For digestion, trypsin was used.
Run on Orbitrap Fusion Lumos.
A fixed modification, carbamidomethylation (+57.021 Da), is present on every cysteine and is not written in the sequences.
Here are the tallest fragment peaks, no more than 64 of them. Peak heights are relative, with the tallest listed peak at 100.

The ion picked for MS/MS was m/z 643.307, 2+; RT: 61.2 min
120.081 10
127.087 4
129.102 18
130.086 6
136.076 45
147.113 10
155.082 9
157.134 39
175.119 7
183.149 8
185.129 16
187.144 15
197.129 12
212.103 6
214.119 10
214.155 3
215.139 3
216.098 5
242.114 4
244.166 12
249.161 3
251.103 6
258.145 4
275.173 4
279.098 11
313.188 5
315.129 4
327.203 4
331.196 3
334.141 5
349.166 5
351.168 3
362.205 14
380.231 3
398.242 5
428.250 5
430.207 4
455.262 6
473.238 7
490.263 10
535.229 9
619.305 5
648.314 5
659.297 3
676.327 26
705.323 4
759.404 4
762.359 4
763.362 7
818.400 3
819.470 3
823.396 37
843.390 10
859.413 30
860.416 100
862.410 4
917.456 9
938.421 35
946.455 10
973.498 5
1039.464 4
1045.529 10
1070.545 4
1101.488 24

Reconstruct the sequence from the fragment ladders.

Taking the precursor at m/z 643.307 with its charge of 2+, we get a neutral mass of 1284.599 Da.

The y-ion series, read from the C-terminus, with a start of 19.018 (water plus a proton):
y1 147.113: +128.095 = K
y2 275.173: +128.060 = Q
y3 362.205: +87.032 = S
y4 490.263: +128.058 = Q
y5 619.305: +129.042 = E
y6 676.327: +57.022 = G
y7 823.396: +147.069 = F
y8 938.421: +115.025 = D
y9 1101.488: +163.067 = Y
Gap from the last y ion to MH+: 184.12 = maybe A + L/I; order not shown

The steps fix <184.12>YDFGEQSQK, where a mass stands for residues that they leave open.

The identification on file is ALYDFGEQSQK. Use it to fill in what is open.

AL weighs 184.121, for the gap of 184.12.
Whole peptide: calculated 1284.599 Da, measured 1284.599.

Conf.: 99%
Explained peaks:
- Imm-F, 120.081
- y1-H2O, 129.102
- y1-NH3, 130.086
- Imm-Y, 136.076
- y1, 147.113
- a2, 157.134
- b2, 185.129
- int(QS), 216.098
- int(YD-CO), 251.103
- y2-NH3, 258.145
- y2, 275.173
- int(YD), 279.098
- int(GEQ), 315.129
- int(FGE), 334.141
- y3, 362.205
- y4-NH3, 473.238
- y4, 490.263
- y5, 619.305
- y6-NH3, 659.297
- y6, 676.327
- y7, 823.396
- y8, 938.421
- y9, 1101.488